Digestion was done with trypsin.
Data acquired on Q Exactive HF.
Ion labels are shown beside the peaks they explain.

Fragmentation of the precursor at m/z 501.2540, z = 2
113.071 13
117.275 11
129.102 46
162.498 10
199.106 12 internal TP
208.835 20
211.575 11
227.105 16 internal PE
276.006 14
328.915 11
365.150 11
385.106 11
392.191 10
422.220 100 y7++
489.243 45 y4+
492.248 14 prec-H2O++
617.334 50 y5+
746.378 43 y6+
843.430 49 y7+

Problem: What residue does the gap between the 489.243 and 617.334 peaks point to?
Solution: The residue matching the gap of 128.091 is lysine (K), residue mass 128.095.

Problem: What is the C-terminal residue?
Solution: Arginine, written R.

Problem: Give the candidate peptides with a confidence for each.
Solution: GTPEKANER
Confidence: high

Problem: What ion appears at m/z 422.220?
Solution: Peak m/z 422.220 -> y7++: the last 7 residues (PEKANER), charge 2+.

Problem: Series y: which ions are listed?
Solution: y4, y5, y6 and y7.